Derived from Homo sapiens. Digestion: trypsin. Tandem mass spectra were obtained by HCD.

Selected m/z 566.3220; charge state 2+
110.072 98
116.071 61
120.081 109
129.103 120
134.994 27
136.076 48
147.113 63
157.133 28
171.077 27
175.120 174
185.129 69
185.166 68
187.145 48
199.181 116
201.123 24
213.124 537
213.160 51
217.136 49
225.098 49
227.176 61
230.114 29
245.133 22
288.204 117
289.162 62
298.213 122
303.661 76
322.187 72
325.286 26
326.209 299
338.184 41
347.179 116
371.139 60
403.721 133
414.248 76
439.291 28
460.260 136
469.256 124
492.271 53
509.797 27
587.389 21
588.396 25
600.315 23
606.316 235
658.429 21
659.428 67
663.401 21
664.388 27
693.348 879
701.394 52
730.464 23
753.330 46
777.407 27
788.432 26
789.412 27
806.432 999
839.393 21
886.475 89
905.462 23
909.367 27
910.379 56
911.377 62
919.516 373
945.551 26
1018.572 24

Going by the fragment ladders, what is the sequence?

For precursor m/z 566.3220 and charge 2+: neutral mass 1130.629 Da.

y series, read from the C-terminus, beginning at water plus a proton (19.018):
y1 175.120: +156.102 = R
y2 322.187: +147.067 = F
y3 469.256: +147.069 = F
y4 606.316: +137.060 = H
y5 693.348: +87.032 = S
y6 806.432: +113.084 = L/I
y7 919.516: +113.084 = L/I
MH+ exceeds the last y ion by 212.12, corresponding to an unresolved gap

b series, reading in from the N-terminus, initial value a proton (1.007):
b 213.124: +212.117 = an unresolved gap
b 326.209: +113.085 = L/I
b 439.291: +113.082 = L/I

Putting the steps together: [212.117 Da]LLSHFFR. This is not a full sequence. L is written for L/I.

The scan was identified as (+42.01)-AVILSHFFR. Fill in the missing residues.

Gap 212.117 -> (+42.01)-AV (212.116)
The whole peptide comes to 1130.624 Da, against 1130.629 measured.

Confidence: 99%
Peak labels: y1 175.120, y2 322.187, y3 469.256, y4 606.316, y4^2 303.661, y5 693.348, y5^2 347.179, y6 806.432, y6^2 403.721, y7 919.516, y7^2 460.260, y8^2 509.797, b2 213.124, b3 326.209, b4 439.291, y6-17 789.412, a2 185.129, a3 298.213, internal VI-28 185.166, internal IL-28 199.181, internal LS 201.123, internal VI 213.160, internal SH 225.098, internal IL 227.176, internal LSH 338.184, H immonium 110.072, F immonium 120.081